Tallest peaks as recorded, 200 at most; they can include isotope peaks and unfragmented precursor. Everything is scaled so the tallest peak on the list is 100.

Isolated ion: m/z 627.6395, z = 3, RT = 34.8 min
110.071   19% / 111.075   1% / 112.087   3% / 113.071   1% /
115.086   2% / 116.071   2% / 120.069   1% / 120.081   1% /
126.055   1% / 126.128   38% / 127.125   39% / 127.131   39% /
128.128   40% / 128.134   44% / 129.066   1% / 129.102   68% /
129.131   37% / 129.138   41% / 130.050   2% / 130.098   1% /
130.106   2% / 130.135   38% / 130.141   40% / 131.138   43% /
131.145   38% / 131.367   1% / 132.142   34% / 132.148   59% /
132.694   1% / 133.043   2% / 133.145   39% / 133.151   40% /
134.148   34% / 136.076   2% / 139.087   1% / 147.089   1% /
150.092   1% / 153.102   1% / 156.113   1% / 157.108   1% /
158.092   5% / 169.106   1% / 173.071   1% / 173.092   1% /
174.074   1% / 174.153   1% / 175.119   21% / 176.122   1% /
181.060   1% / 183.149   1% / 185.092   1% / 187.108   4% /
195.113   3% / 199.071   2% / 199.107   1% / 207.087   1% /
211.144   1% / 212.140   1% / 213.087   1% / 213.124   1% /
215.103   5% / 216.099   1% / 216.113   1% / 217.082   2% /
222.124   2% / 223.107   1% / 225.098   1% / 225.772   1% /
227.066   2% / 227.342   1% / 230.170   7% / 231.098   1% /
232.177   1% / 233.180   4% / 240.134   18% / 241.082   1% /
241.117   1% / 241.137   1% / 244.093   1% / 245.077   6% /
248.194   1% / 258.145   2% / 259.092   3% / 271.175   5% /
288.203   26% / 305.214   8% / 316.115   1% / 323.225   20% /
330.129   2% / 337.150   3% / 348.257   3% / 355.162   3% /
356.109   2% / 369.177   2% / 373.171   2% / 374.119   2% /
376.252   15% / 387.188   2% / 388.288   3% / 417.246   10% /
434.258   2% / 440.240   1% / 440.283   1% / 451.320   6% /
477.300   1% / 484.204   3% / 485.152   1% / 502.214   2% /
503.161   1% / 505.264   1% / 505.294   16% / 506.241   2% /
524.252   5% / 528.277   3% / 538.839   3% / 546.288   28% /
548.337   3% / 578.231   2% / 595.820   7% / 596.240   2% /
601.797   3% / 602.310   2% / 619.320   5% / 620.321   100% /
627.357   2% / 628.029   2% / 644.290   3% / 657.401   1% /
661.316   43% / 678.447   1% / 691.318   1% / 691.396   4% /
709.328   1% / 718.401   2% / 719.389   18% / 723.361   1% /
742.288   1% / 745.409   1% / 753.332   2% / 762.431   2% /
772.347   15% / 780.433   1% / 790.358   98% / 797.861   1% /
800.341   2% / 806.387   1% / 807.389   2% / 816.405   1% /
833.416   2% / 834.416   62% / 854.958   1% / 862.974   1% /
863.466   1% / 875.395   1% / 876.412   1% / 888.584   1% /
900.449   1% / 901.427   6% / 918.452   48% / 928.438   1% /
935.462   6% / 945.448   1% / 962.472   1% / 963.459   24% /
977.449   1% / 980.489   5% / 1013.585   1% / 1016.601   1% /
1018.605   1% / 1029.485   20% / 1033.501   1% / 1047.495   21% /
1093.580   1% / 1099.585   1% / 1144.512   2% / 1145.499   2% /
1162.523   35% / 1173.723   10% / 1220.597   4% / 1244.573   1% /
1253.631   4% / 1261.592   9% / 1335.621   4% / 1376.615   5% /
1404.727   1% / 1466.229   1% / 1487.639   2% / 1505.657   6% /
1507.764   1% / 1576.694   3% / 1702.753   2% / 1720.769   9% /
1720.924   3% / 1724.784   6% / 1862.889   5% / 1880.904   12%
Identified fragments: imm R-NH3 112.087; tag reporter 126.128; tag reporter 127.125; tag reporter 127.131; tag reporter 128.128; tag reporter 128.134; tag reporter 129.131; tag reporter 129.138; tag reporter 130.135; tag reporter 130.141; tag reporter 131.138; tag reporter 131.145; tag reporter 132.142; tag reporter 132.148; tag reporter 133.145; tag reporter 133.151; tag reporter 134.148; y1-H2O 157.108; y1-NH3 158.092; a2 173.092; y1 175.119; y1 iso1 176.122; y2-NH3 271.175; y2 288.203; tag ion 305.214; b3 316.115; int. DVD 330.129; int. EDE-H2O 356.109; int. EDE 374.119; y3 417.246; int. EDEE 503.161; y4-H2O 528.277; y4 546.288; b8-H2O++ 601.797; y5-NH3 644.290; y5 661.316; int. EK(tmtpro)E 691.396; y6-H2O 772.347; y6 790.358; b8 1220.597; b9 1335.621; b11-NH3 1576.694; parent 1880.904
Sequences that fit:
1) AEDVDEK(tmtpro)EDEELR [high]
PTMs: a TMTpro tag on K7 | Molecular formula: C71[13C]7H126N18[15N]2O33 | Monoisotopic mass: 1879.8972 Da | Precursor error: -0.3 ppm | Share of listed intensity explained: 55% | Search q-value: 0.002 | Source protein: Translation initiation factor eIF2B subunit epsilon (Eif2b5, Q64350) | Position in protein: 494-506 | Observed mass: 1879.897 Da

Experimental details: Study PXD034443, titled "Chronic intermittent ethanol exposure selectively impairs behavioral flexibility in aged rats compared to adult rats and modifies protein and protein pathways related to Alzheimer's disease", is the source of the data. The origin of the sample is Rattus norvegicus. Sample conditions: material: hippocampus; time: young adult (8 weeks old at start); tmt mix: ethanol gavage and water gavage rats; fraction: 10. Peptides were produced with trypsin as the protease. Measured on Q Exactive HF.